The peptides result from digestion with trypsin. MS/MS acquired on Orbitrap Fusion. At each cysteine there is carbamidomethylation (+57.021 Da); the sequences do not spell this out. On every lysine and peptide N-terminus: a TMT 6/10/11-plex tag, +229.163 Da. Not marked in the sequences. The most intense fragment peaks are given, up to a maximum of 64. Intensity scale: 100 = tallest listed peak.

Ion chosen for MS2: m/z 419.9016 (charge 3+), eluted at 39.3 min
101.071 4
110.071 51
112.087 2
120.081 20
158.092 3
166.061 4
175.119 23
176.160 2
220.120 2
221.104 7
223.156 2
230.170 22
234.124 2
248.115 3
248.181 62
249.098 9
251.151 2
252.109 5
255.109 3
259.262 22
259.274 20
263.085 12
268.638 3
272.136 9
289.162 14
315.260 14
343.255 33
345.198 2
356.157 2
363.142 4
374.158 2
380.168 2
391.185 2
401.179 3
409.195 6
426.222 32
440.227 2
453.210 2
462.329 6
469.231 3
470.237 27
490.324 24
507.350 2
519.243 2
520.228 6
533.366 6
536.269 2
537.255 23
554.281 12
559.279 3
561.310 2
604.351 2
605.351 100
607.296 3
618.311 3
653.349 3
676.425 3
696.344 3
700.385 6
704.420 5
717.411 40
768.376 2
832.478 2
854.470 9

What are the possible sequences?
LFDVQHNR
Confidence: 99%

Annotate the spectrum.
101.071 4 immonium Q
110.071 51 immonium H
112.087 2 immonium R-NH3
120.081 20 immonium F
158.092 3 y1-NH3
166.061 4 unknown
175.119 23 y1
176.160 2 unknown
220.120 2 unknown
221.104 7 unknown
223.156 2 unknown
230.170 22 whole tag
234.124 2 unknown
248.115 3 unknown
248.181 62 unknown
249.098 9 unknown
251.151 2 unknown
252.109 5 internal-HN
255.109 3 unknown
259.262 22 unknown
259.274 20 unknown
263.085 12 unknown
268.638 3 unknown
272.136 9 y2-NH3
289.162 14 y2
315.260 14 a1
343.255 33 b1
345.198 2 unknown
356.157 2 unknown
363.142 4 unknown
374.158 2 unknown
380.168 2 internal-QHN
391.185 2 unknown
401.179 3 unknown
409.195 6 y3-NH3
426.222 32 y3
440.227 2 unknown
453.210 2 unknown
462.329 6 a2
469.231 3 unknown
470.237 27 unknown
490.324 24 b2
507.350 2 unknown
519.243 2 unknown
520.228 6 unknown
533.366 6 unknown
536.269 2 y4-H2O
537.255 23 y4-NH3
554.281 12 y4
559.279 3 unknown
561.310 2 unknown
604.351 2 unknown
605.351 100 b3
607.296 3 unknown
618.311 3 unknown
653.349 3 y5
676.425 3 a4
696.344 3 unknown
700.385 6 unknown
704.420 5 b4
717.411 40 unknown
768.376 2 y6
832.478 2 b5
854.470 9 unknown